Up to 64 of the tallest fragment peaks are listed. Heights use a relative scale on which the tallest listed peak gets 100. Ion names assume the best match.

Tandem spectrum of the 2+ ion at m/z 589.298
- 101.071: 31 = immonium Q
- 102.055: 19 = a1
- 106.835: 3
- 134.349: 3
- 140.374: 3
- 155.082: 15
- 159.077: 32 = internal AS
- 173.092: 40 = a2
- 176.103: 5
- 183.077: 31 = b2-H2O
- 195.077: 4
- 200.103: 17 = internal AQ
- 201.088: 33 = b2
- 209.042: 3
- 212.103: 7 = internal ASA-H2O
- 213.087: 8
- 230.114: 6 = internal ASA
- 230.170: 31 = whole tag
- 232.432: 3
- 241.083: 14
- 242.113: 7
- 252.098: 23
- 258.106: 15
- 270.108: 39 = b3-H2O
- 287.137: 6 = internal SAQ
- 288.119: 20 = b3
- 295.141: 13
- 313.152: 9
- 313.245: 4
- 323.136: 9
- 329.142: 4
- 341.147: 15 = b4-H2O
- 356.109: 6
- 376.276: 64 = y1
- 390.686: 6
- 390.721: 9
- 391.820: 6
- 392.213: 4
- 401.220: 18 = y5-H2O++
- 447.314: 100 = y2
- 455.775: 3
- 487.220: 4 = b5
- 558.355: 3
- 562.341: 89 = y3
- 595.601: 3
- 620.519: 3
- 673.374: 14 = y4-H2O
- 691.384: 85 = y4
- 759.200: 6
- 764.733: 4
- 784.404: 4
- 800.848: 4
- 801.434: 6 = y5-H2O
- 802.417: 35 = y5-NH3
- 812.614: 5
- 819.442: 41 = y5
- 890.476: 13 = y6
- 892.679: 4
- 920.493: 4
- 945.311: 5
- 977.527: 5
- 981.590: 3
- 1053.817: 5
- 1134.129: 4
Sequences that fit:
#1 EASAQEDAK(+229.16), probability 0.99
Mods: a TMT 6/10/11-plex tag on K9; Monoisotopic mass: 1176.5825 Da; Explained intensity: 77%; Backbone bonds with an ion: 7 of 8; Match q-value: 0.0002; From protein: Endoplasmic reticulum metallopeptidase 1 (Ermp1, Q3UVK0); Taxon: Mus musculus; Measured neutral mass: 1176.581 Da

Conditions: The sample comes from Mus musculus. Enzymatic digestion was performed using trypsin. Instrument = LTQ Orbitrap Velos. Charge deconvolution was applied to those fragments whose charge was readable.